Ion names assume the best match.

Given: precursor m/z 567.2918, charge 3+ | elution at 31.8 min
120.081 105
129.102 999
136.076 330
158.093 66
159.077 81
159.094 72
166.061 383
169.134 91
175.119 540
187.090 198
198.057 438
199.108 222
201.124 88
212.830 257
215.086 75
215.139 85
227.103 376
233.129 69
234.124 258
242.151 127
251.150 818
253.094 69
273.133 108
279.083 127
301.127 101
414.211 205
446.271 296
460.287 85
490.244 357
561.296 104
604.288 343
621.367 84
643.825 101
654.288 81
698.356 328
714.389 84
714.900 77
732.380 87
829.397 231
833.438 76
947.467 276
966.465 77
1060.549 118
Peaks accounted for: 175.119 y(1), 490.244 y(4), 604.288 y(5), 732.380 y(6), 833.438 y(7), 947.467 y(8), 1060.549 y(9), 643.825 y(11)²⁺, 251.150 b(2), 414.211 b(3), 158.093 y(1)-NH3, 561.296 prec-H2O³⁺, 136.076 Y immonium
Shortlist:
- IHYPEINTKNPSMR	almost certain
PTMs: none; Molecular formula: C74H118N22O22S; Cleavages seen: 9 of 13; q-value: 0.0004

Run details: The material is from Hyphomicrobium sp. MC8b. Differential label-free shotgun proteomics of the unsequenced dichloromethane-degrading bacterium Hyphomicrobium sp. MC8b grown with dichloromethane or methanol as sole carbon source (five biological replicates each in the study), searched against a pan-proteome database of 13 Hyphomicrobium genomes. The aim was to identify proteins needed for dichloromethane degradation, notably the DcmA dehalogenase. Recorded for this sample: strain: MC8b; material: cells; medium: mineral minimal medium; time: exponential phase; genome: PRJEB40967. Digested with trypsin. Tandem mass spectra were obtained on Q Exactive HF.